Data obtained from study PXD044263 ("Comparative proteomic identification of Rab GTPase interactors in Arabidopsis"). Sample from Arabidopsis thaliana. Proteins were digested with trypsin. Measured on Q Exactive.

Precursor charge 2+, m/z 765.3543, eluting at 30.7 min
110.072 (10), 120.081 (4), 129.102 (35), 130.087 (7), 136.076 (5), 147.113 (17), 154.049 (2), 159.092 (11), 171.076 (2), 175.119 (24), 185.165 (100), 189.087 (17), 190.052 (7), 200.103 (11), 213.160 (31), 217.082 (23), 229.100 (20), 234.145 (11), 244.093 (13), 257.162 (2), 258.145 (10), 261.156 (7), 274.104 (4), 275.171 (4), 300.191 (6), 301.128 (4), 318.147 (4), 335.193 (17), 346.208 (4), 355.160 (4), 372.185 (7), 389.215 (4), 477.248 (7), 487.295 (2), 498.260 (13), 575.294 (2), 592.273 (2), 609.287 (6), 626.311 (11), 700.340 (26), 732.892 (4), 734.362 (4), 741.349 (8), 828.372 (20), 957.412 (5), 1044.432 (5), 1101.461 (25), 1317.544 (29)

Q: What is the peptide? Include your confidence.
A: LVSEGSESDQYTSK, probability 0.99

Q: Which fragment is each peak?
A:
- 185.165: a2
- 129.102: y1-18
- 213.160: b2
- 1317.544: y12
- 1101.461: y10
- 217.082: internal SE
- 828.372: y7
- 147.113: y1
- 189.087: internal TS
- 335.193: y3
- 244.093: internal DQ
- 498.260: y4
- 234.145: y2
- 626.311: y5
- 741.349: y6
- 130.087: y1-17
- 609.287: y5-17
- 300.191: b3
- 136.076: immonium Y
- 957.412: y8
- 1044.432: y9
- 274.104: internal SEG
- 171.076: internal TS-18

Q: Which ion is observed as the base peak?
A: m/z 185.165 is assigned as a2, that is, the first 2 residues (LV), charge 1+, minus CO.

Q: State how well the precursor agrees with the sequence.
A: That is an error of +3.1 ppm, since the calculated m/z is 765.3519.